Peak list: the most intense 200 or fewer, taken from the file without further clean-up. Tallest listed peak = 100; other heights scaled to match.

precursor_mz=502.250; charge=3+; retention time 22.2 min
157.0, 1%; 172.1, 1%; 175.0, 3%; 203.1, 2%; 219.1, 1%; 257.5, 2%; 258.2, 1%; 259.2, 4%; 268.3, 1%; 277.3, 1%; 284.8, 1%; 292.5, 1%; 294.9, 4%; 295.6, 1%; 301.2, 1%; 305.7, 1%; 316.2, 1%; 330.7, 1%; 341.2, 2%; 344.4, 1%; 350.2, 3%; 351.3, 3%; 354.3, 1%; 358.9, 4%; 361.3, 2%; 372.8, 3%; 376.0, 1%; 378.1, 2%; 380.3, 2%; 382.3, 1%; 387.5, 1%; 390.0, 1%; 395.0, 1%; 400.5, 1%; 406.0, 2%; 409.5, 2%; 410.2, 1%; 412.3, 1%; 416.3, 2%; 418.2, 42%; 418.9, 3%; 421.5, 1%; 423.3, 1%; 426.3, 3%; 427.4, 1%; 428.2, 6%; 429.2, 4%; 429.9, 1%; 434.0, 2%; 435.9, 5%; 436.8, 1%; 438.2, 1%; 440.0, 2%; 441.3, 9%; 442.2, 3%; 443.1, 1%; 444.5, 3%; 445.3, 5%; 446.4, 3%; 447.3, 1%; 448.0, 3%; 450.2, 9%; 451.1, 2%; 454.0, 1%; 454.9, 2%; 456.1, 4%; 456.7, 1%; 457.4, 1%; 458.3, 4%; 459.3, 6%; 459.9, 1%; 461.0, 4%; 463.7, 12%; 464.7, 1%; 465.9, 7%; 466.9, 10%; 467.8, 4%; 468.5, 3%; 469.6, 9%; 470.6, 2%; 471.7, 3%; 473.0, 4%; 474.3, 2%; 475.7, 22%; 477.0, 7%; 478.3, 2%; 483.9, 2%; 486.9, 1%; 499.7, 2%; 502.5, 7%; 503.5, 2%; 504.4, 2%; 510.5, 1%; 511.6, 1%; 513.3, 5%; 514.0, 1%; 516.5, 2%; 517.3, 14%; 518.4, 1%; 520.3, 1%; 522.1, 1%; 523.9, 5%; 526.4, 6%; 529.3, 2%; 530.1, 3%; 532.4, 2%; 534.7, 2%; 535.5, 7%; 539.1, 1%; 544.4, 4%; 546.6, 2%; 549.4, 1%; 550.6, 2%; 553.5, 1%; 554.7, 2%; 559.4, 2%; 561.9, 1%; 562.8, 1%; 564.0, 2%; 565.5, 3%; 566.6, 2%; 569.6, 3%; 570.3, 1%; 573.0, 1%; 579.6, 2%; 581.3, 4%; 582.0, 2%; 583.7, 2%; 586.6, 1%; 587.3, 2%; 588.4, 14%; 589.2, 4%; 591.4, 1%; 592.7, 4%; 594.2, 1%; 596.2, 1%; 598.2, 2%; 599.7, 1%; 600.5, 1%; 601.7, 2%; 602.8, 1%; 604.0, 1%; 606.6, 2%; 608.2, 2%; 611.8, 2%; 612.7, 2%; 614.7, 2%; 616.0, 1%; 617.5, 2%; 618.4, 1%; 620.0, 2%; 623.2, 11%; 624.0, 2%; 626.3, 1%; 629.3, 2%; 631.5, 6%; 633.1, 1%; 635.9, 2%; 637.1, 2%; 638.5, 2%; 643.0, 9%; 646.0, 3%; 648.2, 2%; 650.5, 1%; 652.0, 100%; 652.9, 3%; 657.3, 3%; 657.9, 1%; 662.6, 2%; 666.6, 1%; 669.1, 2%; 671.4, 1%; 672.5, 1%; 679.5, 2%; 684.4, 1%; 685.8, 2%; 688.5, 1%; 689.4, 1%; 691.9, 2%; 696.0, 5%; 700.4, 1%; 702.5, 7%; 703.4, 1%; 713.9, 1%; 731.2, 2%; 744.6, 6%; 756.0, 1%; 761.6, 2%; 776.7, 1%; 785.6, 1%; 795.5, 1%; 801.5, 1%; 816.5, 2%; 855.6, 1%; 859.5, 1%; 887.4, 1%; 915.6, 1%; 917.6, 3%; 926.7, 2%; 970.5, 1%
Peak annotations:
418.2: y4
517.3: y5 +V
588.4: y6 +A
623.2: y12^2
652.0: y13^2 +G
643.0: y13-H2O^2
450.2: b9-H2O^2
518.4: y5+i
589.2: y6+i
Shortlist: {"TTGTERDGVAVGGER": "99%"}
Modifications: none
Monoisotopic mass: 1503.7277 Da
Intensity explained: 31%
Bond coverage: 5 of 14
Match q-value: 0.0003
Species: Mus musculus
Precursor neutral mass: 1503.728 Da
Stretches of unproven order: T4-V9, G12-R15

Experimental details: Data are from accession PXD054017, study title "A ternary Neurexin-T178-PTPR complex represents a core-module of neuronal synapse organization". Species in the dataset: Mus musculus and Rattus norvegicus. Brain or neuron membrane fractions solubilized in CL-91, affinity-purified, run briefly on SDS-PAGE, lanes cut in two sections, in-gel trypsin digest; nanoLC C18, acetic acid/acetonitrile gradient, Orbitrap Elite (CID top10) or Q Exactive HF-X (HCD top25), positive mode. Enzymatic digestion was performed using trypsin. Fragment tolerance: 0.5 m/z.